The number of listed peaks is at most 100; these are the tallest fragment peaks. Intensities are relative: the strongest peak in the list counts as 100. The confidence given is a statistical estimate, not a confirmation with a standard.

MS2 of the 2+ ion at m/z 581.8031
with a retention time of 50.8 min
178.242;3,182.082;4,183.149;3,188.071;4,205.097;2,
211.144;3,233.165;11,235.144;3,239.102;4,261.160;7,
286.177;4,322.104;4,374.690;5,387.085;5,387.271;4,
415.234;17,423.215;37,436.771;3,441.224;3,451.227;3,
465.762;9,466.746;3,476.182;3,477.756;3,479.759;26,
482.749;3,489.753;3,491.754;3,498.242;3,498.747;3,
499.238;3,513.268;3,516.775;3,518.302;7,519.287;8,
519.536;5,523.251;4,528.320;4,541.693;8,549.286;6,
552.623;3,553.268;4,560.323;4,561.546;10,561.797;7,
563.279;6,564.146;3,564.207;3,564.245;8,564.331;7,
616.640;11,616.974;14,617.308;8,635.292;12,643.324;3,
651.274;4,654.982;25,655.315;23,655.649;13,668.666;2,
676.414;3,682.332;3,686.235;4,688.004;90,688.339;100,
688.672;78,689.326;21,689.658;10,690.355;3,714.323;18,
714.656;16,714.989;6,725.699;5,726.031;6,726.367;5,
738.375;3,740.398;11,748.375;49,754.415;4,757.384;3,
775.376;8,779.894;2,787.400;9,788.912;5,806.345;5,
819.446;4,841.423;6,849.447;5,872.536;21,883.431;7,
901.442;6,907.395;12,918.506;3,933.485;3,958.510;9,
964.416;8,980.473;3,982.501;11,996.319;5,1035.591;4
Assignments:
m/z 205.097: y1+
m/z 415.234: y3+
m/z 528.320: y4+
m/z 740.398: y6+
m/z 635.292: b5+
m/z 748.375: b6+
m/z 374.690: b6++
m/z 958.510: b8+
m/z 479.759: b8++
Rank 1: REHPDLPLW 99%
Calculated monoisotopic mass: 1161.5931 Da; Mass error: -1.2 ppm; Share of listed intensity explained: 14%; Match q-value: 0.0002; Protein match: PHD finger protein 20 (PHF20, Q9BVI0); Residues: 769-777

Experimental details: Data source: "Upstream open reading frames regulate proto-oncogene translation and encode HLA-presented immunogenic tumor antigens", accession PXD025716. The material is from Homo sapiens. Sample conditions: material: CD34-enriched hematopoietic progenitor cells from mobilized blood; clinical group: benign (no hematological malignancy); extract: HLA class I peptides (W6/32 immunoaffinity); method: nano-LC-MS/MS, Orbitrap Fusion Lumos, CID, positive. Sample preparation did not include digestion with a protease. Fragment ions were generated by CID.